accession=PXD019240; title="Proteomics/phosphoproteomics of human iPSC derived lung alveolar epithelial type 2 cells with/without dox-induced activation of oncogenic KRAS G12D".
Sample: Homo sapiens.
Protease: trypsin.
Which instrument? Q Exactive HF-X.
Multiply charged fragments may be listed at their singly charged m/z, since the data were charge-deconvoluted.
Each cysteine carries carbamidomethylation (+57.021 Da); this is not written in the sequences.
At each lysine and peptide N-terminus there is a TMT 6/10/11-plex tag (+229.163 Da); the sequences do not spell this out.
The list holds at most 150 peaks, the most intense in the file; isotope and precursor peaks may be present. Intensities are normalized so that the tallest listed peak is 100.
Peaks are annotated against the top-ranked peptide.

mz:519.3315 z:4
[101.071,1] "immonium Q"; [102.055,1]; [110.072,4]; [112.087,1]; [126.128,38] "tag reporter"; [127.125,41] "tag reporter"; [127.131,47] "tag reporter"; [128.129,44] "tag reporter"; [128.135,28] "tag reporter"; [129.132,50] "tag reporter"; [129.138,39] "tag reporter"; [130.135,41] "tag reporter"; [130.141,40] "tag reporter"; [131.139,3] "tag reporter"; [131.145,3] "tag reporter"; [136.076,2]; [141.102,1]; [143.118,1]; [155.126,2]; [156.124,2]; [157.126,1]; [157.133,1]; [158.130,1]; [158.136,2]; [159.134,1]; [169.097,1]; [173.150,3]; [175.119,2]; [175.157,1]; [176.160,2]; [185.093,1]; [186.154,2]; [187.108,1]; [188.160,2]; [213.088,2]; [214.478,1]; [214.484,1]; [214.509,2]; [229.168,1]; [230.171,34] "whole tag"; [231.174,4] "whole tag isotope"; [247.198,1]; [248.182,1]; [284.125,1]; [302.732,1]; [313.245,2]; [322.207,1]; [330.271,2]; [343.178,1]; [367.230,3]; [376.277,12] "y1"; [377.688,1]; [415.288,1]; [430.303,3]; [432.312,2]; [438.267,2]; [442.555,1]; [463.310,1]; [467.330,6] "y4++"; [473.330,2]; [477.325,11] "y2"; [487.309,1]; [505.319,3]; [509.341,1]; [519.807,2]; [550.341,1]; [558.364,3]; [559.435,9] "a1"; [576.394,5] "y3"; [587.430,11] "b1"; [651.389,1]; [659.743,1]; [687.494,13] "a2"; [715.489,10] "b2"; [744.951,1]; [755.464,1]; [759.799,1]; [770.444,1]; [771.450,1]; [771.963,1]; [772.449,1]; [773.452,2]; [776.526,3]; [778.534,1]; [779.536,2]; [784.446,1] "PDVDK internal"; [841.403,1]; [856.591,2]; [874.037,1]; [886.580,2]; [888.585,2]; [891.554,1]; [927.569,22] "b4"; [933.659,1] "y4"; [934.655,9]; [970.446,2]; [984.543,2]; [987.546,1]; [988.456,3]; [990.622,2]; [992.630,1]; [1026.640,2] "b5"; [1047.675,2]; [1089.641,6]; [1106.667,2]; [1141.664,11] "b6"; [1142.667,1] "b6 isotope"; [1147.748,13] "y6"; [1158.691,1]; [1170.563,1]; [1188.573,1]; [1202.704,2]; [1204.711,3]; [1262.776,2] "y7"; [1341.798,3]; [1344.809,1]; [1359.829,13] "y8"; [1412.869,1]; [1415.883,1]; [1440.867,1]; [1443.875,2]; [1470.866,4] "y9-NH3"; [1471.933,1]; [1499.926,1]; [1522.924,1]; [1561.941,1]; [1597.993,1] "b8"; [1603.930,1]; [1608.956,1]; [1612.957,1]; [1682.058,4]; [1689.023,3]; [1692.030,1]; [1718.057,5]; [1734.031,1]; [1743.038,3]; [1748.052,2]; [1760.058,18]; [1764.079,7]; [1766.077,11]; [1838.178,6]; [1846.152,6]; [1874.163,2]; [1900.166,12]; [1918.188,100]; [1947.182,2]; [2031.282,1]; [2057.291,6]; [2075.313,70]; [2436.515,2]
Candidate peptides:
- KQPDVDKVTK 99%
PTMs: only the fixed ones | Chemical formula: C82[13C]16H168N18[15N]4O25 | Backbone bonds with an ion: 9 of 9 | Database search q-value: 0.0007 | Species: Homo sapiens | Observed mass: 2073.297 Da | Order not fixed by the main ion series: none